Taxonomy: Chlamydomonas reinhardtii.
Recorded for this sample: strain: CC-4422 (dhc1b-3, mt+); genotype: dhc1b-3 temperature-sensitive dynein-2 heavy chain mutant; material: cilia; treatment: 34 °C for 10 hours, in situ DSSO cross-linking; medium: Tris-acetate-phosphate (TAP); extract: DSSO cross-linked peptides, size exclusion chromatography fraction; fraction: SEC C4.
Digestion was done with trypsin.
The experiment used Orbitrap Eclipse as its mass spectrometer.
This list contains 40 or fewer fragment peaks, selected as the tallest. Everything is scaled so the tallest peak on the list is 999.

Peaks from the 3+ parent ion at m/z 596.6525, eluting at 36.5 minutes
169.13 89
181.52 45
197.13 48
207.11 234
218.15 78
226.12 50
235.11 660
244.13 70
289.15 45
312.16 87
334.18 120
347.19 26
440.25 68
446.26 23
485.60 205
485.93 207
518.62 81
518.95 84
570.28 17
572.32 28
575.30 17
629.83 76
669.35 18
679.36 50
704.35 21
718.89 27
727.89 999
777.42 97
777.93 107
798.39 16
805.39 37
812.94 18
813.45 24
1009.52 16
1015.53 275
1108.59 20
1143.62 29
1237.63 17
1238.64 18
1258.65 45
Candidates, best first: {"YAVPVDKPLTEEVEAK": 0.99}
Formula: C81H130N18O27
Mass error: +0.2 ppm
Protein match: Flagellar associated protein (CHLRE_03g154300v5, A0A2K3DVY1)
Taxon: Chlamydomonas reinhardtii
Neutral mass: 1786.936 Da
Assigned peaks: int. VP-CO 169.13, int. VP 197.13, a2 207.11, y2 218.15, b2 235.11, int. DK 244.13, int. PVD 312.16, b3 334.18, y3 347.19, int. PVDK 440.25, y4 446.26, y13+++ 485.60, y13+++ isotope 485.93, y14+++ 518.62, y14+++ isotope 518.95, int. PLTEE 570.28, y10++ 572.32, y5 575.30, y11++ 629.83, int. PLTEEV 669.35, y12++ 679.36, y6 704.35, y13-H2O++ 718.89, y13++ 727.89, y14++ 777.42, y14++ isotope 777.93, y7 805.39, y15++ 812.94, y15++ isotope 813.45, y9 1015.53, y10 1143.62, y11 1258.65